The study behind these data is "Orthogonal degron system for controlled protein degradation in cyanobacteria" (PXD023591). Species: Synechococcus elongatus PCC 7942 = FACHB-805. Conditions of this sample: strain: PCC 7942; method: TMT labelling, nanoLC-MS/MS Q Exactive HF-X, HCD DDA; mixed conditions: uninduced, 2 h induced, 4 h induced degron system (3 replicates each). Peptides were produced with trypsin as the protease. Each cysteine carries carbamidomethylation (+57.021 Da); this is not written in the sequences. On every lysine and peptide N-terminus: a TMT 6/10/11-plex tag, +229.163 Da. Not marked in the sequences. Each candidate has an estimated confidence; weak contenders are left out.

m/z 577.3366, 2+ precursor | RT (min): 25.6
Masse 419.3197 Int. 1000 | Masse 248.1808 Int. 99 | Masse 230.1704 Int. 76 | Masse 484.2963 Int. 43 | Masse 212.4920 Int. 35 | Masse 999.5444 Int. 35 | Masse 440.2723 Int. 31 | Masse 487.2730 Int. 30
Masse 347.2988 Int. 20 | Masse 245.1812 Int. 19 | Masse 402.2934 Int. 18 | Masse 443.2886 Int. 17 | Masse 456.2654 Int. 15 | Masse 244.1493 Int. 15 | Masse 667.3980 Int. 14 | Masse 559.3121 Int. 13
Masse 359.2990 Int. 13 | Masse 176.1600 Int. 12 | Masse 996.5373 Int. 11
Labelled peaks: 667.3980 y4, 487.2730 b3 +AAD, 230.1704 whole tag
Proposed peptide: AADYGAK (prob. 0.60)